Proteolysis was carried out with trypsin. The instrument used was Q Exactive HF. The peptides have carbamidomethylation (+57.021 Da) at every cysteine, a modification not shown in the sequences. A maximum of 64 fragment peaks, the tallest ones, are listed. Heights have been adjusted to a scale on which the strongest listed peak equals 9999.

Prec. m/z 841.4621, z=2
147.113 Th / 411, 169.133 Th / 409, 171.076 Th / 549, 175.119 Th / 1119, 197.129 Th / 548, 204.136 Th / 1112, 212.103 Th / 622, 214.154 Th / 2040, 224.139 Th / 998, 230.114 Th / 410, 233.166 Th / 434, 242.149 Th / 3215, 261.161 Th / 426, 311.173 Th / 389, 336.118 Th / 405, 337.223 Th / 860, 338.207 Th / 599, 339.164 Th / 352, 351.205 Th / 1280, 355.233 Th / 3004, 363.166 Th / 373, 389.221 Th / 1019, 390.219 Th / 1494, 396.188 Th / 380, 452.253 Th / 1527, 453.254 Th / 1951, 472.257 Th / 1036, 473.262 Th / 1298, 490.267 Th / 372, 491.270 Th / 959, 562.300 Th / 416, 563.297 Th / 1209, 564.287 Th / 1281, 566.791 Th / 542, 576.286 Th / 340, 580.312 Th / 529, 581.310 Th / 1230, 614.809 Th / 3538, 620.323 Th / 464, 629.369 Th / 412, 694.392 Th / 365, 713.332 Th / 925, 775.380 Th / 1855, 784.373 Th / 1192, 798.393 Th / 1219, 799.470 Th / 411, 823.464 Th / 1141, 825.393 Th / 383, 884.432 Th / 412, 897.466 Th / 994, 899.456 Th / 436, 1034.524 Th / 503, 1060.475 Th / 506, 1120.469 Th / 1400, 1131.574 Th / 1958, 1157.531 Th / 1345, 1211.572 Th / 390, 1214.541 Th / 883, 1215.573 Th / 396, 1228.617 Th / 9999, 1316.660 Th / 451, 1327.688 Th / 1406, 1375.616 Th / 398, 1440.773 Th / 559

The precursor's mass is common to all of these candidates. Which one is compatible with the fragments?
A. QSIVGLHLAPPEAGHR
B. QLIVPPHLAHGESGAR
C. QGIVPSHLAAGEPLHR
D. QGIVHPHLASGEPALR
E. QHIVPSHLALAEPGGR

Answer: B

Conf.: 99%
Assigned peaks: 175.12 is y1, 713.33 is y7, 784.37 is y8, 897.47 is y9, 1034.52 is y10, 1131.57 is y11, 1228.62 is y12, 614.81 is y12²⁺, 1327.69 is y13, 1440.77 is y14, 242.15 is b2, 355.23 is b3, 1211.57 is y12-NH3, 224.14 is b2-H2O, 337.22 is b3-H2O, 338.21 is b3-NH3, 214.15 is a2, 169.13 is int VP-CO, 197.13 is int VP